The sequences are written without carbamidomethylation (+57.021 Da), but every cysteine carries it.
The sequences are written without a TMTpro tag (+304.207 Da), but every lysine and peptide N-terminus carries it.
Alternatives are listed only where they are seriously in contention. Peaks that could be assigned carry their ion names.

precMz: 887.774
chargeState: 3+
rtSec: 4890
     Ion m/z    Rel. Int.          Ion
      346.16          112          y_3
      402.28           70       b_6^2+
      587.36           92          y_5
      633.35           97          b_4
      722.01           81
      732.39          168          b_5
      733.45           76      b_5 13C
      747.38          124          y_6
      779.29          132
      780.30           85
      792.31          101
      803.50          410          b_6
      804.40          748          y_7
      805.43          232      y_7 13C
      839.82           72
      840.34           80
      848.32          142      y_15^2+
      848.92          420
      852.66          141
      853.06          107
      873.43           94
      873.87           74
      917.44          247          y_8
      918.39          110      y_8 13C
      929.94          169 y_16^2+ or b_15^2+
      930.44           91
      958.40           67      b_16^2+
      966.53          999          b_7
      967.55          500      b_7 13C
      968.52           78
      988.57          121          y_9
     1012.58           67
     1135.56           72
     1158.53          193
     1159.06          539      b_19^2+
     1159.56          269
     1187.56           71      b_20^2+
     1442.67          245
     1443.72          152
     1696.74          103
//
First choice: SGALVAYPTDSCFALGCQLGNR, confident
Modifications: only the fixed ones
Molecular formula: C108[13C]7H182N30[15N]2O36S2
Explained intensity: 66%
Bond coverage: 11 of 21
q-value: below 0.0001
Precursor neutral mass: 2660.300 Da

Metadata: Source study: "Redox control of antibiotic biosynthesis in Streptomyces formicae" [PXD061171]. The origin of the sample is Streptomyces formicae. The sample: material: whole-cell biomass; medium: SFM agar; time: 5 days growth. Enzyme used for proteolysis: trypsin. The fragmentation method was CID, and the measurements were made on Orbitrap Eclipse. Fragment m/z values are accurate only to about 0.5.